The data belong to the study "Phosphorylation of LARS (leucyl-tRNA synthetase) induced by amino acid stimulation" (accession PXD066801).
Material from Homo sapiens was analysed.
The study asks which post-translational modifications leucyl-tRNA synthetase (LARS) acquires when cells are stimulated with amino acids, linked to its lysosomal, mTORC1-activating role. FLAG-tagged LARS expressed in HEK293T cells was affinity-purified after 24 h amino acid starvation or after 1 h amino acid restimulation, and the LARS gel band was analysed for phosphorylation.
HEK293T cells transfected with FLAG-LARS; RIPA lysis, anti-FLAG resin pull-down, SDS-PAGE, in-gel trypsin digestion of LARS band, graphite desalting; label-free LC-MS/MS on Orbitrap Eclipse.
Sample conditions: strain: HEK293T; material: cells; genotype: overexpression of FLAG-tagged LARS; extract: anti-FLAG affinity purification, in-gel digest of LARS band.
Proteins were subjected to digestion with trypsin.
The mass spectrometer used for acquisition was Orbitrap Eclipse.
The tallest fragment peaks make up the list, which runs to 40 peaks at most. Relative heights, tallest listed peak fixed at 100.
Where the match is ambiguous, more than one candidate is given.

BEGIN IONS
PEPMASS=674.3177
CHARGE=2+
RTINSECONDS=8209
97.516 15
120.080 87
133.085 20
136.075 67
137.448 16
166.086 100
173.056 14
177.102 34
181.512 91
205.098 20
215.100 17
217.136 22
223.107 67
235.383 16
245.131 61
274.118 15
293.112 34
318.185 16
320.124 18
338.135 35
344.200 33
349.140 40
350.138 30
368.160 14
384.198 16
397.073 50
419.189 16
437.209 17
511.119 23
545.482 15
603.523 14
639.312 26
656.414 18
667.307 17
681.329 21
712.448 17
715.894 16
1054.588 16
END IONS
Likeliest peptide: GFYEGIMLVDGF
Match confidence: 99%
Mods: none
Bond coverage: 7 of 11
Protein: Leucine--tRNA ligase, cytoplasmic (LARS1, Q9P2J5)
Protein positions: 471-482
Measured neutral mass: 1346.621 Da
Stretches of unproven order: G1-F2, E4-I6, M7-L8
Peak identities:
- 166.086: y1 +F
- 223.107: y2 +G
- 338.135: y3 +D
- 437.209: y4 +V
- 681.329: y6 +ML
- 205.098: b2 +GF
- 368.160: b3 +Y
- 667.307: b6 +EGI
- 320.124: y3-H2O
- 419.189: y4-H2O
- 177.102: a2
- 639.312: a6
- 173.056: internal-DG
- 217.136: internal-IM-CO
- 245.131: internal-IM
- 293.112: internal-YE
- 344.200: internal-MLV
- 120.080: immonium F
- 136.075: immonium Y